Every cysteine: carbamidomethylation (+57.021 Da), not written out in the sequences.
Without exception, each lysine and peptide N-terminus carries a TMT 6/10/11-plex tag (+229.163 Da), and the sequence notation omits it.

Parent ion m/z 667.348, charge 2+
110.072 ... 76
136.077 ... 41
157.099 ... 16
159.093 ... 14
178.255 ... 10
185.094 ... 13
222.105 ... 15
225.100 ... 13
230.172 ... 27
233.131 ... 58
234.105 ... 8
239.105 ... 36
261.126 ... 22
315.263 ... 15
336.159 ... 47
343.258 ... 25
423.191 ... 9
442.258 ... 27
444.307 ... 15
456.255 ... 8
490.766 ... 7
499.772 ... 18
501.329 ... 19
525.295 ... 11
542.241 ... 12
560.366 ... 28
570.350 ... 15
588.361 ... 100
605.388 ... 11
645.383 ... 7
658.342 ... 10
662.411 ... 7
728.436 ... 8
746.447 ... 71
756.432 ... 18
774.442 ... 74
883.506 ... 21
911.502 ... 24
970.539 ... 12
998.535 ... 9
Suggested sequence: ITGSWHSPYG (near certain, 99%)
Modifications: only the fixed ones
Theoretical neutral mass: 1332.6665 Da
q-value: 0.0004
Protein: Extracellular solute-binding protein family 5 (Dhaf_3016, B8FZX8)
Taxon: Desulfitobacterium hafniense
Fragment ions:
110.072 imm. H
136.077 imm. Y
157.099 internal SP-CO
159.093 imm. W
185.094 internal SP
225.100 internal HS
230.172 cleaved tag
233.131 internal PY-CO
239.105 y2
261.126 internal PY
315.263 a1
336.159 y3
343.258 b1
423.191 y4
444.307 b2
456.255 b6++
490.766 b7-H2O++
499.772 b7++
501.329 b3
542.241 y5-H2O
560.366 a4
570.350 b4-H2O
588.361 b4
658.342 parent-H2O++
746.447 a5
756.432 b5-H2O
774.442 b5
883.506 a6
911.502 b6
970.539 a7
998.535 b7

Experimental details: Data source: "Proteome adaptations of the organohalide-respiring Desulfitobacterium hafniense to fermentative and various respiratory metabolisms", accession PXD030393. Sample from Desulfitobacterium hafniense DCB-2. Experimental condition: strain: DCB-2; material: cells; extract: OFF-Gel peptide fraction; fraction: 10. Digestion of the proteins employed trypsin. Note that the data were acquired on Orbitrap Fusion Lumos with HCD fragmentation.